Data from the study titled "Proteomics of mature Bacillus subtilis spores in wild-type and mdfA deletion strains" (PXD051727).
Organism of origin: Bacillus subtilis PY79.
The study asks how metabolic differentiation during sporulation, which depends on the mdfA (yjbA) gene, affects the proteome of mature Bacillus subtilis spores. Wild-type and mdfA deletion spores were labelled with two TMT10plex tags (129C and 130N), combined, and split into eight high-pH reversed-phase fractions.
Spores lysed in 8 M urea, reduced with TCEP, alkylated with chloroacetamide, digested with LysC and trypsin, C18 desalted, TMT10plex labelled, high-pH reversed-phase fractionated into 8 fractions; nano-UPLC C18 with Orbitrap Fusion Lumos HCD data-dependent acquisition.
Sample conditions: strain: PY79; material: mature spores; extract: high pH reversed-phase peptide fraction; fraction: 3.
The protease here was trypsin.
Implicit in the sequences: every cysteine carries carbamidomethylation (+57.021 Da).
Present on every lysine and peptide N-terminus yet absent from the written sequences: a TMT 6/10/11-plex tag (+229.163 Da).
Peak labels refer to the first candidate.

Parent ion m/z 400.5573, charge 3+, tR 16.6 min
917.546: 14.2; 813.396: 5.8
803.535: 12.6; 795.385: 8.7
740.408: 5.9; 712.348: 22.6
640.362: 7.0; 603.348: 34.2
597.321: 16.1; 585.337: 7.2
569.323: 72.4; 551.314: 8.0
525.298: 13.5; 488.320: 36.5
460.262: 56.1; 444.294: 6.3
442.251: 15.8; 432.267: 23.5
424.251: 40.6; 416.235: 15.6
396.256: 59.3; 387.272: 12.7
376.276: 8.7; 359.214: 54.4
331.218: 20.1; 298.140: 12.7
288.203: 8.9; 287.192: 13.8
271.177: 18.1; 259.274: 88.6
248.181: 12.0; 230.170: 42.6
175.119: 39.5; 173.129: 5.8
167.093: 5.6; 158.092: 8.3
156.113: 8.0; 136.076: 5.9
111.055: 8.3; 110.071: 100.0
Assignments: 175.119 [y1]; 288.203 [y2]; 387.272 [y3]; 488.320 [y4]; 603.348 [y5]; 740.408 [y6]; 359.214 [b1]; 460.262 [b2]; 597.321 [b3]; 712.348 [b4]; 813.396 [b5]; 158.092 [y1-NH3]; 271.177 [y2-NH3]; 585.337 [y5-H2O]; 442.251 [b2-H2O]; 795.385 [b5-H2O]; 331.218 [a1]; 432.267 [a2]; 569.323 [a3]; 110.071 [immonium H]; 230.170 [whole tag]
Best candidate: ETHDTVIR (prob. 99%)
Mods: only the fixed ones; Molecular formula: C48[13C]4H87N14[15N]O17; Mass error: -0.7 ppm; Cleavages seen: 7 of 7; Protein's organism: Bacillus subtilis; Order not fixed by the main ion series: none